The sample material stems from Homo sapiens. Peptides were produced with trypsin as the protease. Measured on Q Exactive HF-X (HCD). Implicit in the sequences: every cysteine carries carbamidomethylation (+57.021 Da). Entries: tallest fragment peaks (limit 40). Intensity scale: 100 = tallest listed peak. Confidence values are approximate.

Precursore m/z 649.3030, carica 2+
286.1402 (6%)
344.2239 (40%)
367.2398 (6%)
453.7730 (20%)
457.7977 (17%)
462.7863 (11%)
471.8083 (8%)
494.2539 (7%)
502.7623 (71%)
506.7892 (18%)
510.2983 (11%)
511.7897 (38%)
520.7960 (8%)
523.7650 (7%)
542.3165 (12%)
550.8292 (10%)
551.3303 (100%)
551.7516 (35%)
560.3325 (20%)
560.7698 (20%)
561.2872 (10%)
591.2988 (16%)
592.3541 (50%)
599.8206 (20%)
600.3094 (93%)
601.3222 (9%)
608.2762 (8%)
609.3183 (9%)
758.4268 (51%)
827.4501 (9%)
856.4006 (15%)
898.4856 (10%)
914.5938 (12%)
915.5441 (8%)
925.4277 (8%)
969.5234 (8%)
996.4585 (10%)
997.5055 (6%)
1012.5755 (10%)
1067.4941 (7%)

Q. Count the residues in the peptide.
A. Number of residues: 11.

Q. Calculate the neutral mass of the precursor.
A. Computed: 1296.591 Da. Method: (m/z − 1.00728) × 2.

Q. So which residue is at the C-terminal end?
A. R (arginine).

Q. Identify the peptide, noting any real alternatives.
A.
1. K[Label:2H(4)]AAS[Phospho]PS[Phospho]PQSVR[Label:13C(6)] (0.99)

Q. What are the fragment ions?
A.
344.2239 → b4-98
367.2398 → y3
592.3541 → y5
600.3094 → p-98^2
608.2762 → b6-98
758.4268 → y7-98
856.4006 → y7
925.4277 → y8-98
996.4585 → y9-98
1067.4941 → y10-98

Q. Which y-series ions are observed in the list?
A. y3, y5 and y7.

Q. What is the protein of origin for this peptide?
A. Serine/arginine repetitive matrix protein 1 (SRRM1, Q8IYB3), residues 735 to 745.

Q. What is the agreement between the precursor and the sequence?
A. Error +3.1 ppm vs. calculated m/z 649.3010.